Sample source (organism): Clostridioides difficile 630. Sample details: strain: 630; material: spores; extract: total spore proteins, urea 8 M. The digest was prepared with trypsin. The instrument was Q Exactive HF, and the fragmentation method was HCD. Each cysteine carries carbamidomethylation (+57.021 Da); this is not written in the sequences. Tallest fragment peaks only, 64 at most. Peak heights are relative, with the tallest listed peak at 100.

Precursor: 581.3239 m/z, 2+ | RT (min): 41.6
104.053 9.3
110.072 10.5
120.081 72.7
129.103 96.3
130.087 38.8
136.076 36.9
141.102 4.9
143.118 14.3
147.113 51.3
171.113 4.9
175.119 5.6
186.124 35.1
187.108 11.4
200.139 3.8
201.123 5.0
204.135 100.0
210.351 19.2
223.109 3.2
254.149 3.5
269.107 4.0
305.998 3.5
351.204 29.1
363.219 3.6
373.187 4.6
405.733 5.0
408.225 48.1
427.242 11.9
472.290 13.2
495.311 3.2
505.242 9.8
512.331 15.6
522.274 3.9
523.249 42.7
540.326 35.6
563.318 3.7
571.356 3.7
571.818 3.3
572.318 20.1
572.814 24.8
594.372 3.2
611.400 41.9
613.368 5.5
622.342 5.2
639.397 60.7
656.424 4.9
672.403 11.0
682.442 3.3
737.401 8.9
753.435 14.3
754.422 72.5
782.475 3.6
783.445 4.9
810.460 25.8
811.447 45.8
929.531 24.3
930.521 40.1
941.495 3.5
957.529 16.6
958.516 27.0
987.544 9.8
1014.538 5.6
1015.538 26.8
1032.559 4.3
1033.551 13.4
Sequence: RGVNLVN(+0.98)GFGK - 99%
Formula: C51H84N16O15
Monoisotopic mass: 1160.6302 Da
Matched intensity: 75%
Cleavages seen: 7 of 10
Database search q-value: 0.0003
Organism: Clostridioides difficile
Precursor neutral mass: 1160.633 Da
Order not fixed by the main ion series: R1-N4
Matched peaks: y1 at 147.11; y2 at 204.14; y3 at 351.20; y4 at 408.23; y5 at 523.25; b4 at 427.24; b5 at 540.33; b6 at 639.40; b7 at 754.42; b8 at 811.45; b9 at 958.52; b10 at 1015.54; y1-H2O at 129.10; y1-NH3 at 130.09; y2-H2O at 186.12; y2-NH3 at 187.11; b7-NH3 at 737.40; b9-NH3 at 941.50; a5 at 512.33; a6 at 611.40; a8 at 783.45; a9 at 930.52; a10 at 987.54; parent-H2O²⁺ at 572.32; parent-NH3²⁺ at 572.81; F immonium at 120.08